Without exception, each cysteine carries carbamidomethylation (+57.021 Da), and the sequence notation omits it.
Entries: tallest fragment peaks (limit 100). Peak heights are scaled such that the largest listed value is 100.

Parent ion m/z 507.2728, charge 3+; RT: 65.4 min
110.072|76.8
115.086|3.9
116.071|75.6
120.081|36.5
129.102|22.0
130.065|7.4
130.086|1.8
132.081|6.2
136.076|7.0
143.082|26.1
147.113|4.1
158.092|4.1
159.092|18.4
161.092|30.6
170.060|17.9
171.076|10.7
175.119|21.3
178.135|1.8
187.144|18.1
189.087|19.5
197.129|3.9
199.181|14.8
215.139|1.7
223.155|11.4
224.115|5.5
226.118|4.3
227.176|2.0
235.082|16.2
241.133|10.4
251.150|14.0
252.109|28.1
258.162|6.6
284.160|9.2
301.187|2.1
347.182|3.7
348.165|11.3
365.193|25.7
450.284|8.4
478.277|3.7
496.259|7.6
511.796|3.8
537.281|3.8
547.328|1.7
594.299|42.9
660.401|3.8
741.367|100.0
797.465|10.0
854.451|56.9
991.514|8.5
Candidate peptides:
  STLLNHLFGTNFR	99%
Modifications: none
Theoretical neutral mass: 1518.7943 Da
Intensity explained: 67%
Bond coverage: 7 of 12
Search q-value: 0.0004
Order not shown by the fragments: S1-T2, L3-N5, T10-F12
Ions assigned:
y1+ +R	175.119
y4+ +TNF	537.281
y5+ +G	594.299
y6+ +F	741.367
y7+ +L	854.451
y8+ +H	991.514
y8++	496.259
b2+ +ST	189.087
y1-NH3+	158.092
b2-H2O+	171.076
b3-H2O+	284.160
a2+	161.092
internal TL-CO	187.144
internal TL-H2O	197.129
internal LL-CO	199.181
internal TL	215.139
internal HL-CO	223.155
internal NH-CO	224.115
internal LL	227.176
internal HL	251.150
internal NH	252.109
internal LNH	365.193
internal LLNH	478.277
immonium H	110.072
immonium F	120.081

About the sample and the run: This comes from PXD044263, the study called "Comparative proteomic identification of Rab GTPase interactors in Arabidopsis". Sample species: Arabidopsis thaliana. Sample conditions: strain: Col-0; material: roots; treatment: naphthyl acetic acid; dose: 5 µM; time: 3 days after treatment (17 days growth); medium: 0.3x Murashige and Skoog, 1% sucrose, liquid; extract: anti-GFP co-immunoprecipitation of crosslinked microsomes. The proteins underwent trypsin digestion. MS/MS acquired on Q Exactive.